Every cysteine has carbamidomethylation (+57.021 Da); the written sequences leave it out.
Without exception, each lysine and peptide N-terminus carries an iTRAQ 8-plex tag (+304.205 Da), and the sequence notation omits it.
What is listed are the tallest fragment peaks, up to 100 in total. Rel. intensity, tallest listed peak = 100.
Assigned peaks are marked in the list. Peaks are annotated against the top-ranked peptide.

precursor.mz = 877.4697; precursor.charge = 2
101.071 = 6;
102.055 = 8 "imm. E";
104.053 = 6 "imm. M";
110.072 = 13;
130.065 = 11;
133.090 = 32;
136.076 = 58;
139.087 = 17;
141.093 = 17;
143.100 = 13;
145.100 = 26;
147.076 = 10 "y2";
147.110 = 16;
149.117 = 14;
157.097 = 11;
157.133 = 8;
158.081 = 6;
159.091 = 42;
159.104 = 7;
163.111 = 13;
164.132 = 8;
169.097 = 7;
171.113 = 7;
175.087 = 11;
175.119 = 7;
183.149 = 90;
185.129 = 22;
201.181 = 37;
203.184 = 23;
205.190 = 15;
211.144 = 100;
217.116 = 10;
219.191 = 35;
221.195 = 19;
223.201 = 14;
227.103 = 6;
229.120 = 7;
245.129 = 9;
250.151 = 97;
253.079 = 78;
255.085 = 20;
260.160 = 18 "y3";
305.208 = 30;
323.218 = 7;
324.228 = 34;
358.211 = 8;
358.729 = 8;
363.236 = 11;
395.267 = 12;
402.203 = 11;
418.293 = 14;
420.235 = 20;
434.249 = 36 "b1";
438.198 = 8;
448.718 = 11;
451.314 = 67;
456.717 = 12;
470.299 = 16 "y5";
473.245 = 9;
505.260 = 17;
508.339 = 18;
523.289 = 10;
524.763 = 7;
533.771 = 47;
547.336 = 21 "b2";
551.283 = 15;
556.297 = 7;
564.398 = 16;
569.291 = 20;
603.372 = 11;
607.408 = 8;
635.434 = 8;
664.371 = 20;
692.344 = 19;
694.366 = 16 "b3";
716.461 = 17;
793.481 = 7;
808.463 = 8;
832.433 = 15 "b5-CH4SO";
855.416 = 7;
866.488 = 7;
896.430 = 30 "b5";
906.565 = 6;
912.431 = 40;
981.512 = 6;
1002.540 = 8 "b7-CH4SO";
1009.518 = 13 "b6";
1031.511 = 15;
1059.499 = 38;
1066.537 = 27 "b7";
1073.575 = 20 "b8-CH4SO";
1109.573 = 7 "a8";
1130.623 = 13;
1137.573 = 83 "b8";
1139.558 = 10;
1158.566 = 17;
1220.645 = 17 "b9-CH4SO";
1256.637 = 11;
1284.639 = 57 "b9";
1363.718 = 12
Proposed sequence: EIM[Oxidation]SDLGAFPIIAG (confidence 0.99)
Elemental formula: C72[13C]7H128N17[15N]O24S
Precursor error: -1.5 ppm
Share of listed intensity explained: 20%
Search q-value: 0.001
Protein match: Cathepsin D-like protein (C7M84_021052, A0A423SAG9)
Residues: 308-321
Organism: Penaeus vannamei
Peptide ends: one end was not made by the enzyme

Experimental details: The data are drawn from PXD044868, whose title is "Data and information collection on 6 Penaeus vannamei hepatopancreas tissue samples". Sample: Penaeus vannamei. Experimental condition: material: hepatopancreas; treatment: white spot syndrome virus infection; time: 12 h post infection. Proteolysis: trypsin. Spectra were acquired on Q Exactive HF.